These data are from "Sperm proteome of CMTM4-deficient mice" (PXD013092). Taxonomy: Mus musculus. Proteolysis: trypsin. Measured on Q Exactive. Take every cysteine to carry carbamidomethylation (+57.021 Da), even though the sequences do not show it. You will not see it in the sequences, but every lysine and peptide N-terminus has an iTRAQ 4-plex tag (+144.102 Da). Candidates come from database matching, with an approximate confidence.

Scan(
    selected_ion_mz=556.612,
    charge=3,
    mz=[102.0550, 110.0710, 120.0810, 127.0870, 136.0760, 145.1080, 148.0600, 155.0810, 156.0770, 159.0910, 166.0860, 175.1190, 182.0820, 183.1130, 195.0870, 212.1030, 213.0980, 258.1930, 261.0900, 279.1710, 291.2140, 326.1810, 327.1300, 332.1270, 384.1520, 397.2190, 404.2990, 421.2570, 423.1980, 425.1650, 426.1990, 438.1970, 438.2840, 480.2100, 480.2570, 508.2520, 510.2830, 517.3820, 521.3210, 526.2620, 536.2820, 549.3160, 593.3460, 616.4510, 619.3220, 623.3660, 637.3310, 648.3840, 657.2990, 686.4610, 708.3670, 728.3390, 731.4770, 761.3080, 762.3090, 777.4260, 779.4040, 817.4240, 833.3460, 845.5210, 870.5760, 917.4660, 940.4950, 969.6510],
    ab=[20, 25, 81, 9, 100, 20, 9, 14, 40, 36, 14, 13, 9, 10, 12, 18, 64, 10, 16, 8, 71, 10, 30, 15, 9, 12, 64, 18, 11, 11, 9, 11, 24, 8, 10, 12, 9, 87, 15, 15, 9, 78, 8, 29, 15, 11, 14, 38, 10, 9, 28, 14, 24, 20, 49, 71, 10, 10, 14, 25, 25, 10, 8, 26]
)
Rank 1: LYQVEYAMEAIGH (confidence 99%)
PTMs: only the fixed ones
Chemical formula: C73[13C]3H114N17[15N]O22S
Matched intensity: 40%
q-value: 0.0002
From protein: Proteasome subunit alpha type-4 (Psma4, Q9R1P0)
Protein's organism: Mus musculus
Measured neutral mass: 1666.814 Da
Stretches of unproven order: none
Fragment ions: 102.06 [immonium E], 110.07 [immonium H], 136.08 [immonium Y], 145.11 [intact tag], 156.08 [y1], 195.09 [y2-H2O], 213.10 [y2], 258.19 [b1], 326.18 [y3], 332.13 [int AME], 397.22 [y4], 421.26 [b2], 508.25 [y5-H2O], 521.32 [a3], 526.26 [y5], 549.32 [b3], 648.38 [b4], 657.30 [y6], 728.34 [y7], 777.43 [b5], 940.50 [b6]